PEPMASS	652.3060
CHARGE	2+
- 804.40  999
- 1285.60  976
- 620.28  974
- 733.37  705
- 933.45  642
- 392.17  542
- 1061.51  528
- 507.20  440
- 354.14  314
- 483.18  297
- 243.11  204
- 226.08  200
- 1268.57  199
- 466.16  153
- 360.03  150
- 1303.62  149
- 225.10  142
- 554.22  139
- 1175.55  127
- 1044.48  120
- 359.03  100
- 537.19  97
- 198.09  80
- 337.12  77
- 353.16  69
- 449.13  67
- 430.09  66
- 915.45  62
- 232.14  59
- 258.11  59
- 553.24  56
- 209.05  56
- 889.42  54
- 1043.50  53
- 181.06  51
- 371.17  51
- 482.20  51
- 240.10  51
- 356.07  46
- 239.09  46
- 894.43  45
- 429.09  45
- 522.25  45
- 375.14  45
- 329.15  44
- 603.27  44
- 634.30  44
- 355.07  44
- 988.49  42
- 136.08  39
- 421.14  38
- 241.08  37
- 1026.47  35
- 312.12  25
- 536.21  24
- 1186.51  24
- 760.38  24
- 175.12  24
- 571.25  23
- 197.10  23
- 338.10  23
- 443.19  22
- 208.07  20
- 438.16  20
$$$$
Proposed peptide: QNQEAILDC[Carbamidomethyl]GR
P(correct): 99%
Formula: C51H86N18O20S
Calculated monoisotopic mass: 1302.5986 Da
Cleavages seen: 10 of 10
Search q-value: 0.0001
Precursor neutral mass: 1302.597 Da
Order not shown by the fragments: none
Ion assignments: 175.12 y1, 232.14 y2, 392.17 y3, 507.20 y4, 620.28 y5, 733.37 y6, 804.40 y7, 933.45 y8, 1061.51 y9, 1175.55 y10, 243.11 b2, 371.17 b3, 571.25 b5, 375.14 y3-NH3, 915.45 y8-H2O, 1043.50 y9-H2O, 1044.48 y9-NH3, 522.25 y9-H2O++, 225.10 b2-H2O, 226.08 b2-NH3, 353.16 b3-H2O, 354.14 b3-NH3, 482.20 b4-H2O, 483.18 b4-NH3, 553.24 b5-H2O, 554.22 b5-NH3, 894.43 b8-H2O, 258.11 internal QE, 329.15 internal QEA, 443.19 internal NQEA

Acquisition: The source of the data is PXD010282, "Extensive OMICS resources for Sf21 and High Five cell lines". Species listed for the study: Spodoptera frugiperda and Trichoplusia ni. Conditions of this sample: strain: High Five; material: cells; extract: tryptic peptides, high pH reversed-phase prefractionated; method: MaxQuant Andromeda peak list, HCD FTMS. Digestion of the proteins employed trypsin. Fragment m/z values are singly charged equivalents where a charge could be assigned, and as recorded otherwise.